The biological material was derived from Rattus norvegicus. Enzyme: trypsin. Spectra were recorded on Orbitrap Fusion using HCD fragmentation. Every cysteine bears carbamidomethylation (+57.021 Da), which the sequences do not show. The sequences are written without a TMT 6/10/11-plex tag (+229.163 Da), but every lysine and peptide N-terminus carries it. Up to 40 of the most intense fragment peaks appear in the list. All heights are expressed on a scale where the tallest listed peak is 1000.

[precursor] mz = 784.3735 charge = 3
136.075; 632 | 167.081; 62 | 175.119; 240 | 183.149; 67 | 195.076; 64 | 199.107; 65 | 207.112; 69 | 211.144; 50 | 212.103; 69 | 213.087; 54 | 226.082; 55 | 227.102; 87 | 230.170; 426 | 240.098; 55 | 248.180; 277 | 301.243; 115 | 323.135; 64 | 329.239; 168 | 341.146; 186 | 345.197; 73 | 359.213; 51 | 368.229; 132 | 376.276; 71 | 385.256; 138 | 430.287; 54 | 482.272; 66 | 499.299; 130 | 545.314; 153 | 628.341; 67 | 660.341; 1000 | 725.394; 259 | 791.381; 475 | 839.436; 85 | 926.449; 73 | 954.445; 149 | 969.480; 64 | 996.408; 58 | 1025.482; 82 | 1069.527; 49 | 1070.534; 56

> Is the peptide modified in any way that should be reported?
No.

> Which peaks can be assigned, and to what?
y1 = 175.119, y3 = 385.256, y4 = 499.299, y5 = 628.341, y6 = 725.394, y7 = 839.436, y9 = 1069.527, b1 = 329.239, b2 = 430.287, b3 = 545.314, b4 = 660.341, b5 = 791.381, b6 = 954.445, b7 = 1025.482, y3-NH3 = 368.229, y4-NH3 = 482.272, a1 = 301.243, a6 = 926.449, internal PL-CO = 183.149, internal PE-CO = 199.107, internal PL = 211.144, internal NP = 212.103, internal PE = 227.102, internal ENP-H2O = 323.135, internal ENP = 341.146, Imm-Y = 136.075, intact tag = 230.170, y9 iso1 = 1070.534

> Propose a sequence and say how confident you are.
1. VTDDMYAEQTENPENPLR	99%

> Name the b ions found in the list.
b1, b2, b3, b4, b5, b6 and b7.